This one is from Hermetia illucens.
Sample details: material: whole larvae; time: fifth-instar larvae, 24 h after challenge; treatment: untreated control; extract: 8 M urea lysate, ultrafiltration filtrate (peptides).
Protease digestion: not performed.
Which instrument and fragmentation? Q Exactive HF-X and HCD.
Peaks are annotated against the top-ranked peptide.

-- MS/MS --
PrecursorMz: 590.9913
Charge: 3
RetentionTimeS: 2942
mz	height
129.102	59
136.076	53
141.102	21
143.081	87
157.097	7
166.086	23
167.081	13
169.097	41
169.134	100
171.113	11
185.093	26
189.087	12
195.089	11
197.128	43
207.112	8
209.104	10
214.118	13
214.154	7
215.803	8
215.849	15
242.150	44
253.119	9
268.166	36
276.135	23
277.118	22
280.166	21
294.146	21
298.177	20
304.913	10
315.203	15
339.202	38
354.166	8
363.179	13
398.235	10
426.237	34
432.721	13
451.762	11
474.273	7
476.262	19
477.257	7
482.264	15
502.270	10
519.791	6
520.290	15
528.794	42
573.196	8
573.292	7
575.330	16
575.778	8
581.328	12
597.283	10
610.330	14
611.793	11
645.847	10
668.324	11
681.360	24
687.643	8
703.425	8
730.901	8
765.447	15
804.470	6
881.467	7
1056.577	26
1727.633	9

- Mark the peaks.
  immonium Y (136.076) | b2 (143.081) | y1 (166.086) | b3 (214.118) | internal VAA (242.150) | y2 (253.119) | internal APV (268.166) | y6-NH3²⁺ (339.202) | y3 (354.166) | internal PGHA (363.179) | y8²⁺ (451.762) | internal PGHAI (476.262) | y4 (482.264) | internal PVAAY (502.270) | y10-H2O²⁺ (519.791) | y10-NH3²⁺ (520.290) | y10²⁺ (528.794) | internal PGHAIV (575.330) | y5 (581.328) | y11²⁺ (610.330) | y12²⁺ (645.847) | y13²⁺ (681.360) | y14²⁺ (730.901) | y7 (765.447) | y10 (1056.577)

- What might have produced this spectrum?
  1. AAAPVAAYPGHAIVKTSF | very high

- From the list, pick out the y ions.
  y1, y2, y3, y4, y5, y7, y8, y10, y11, y12, y13 and y14.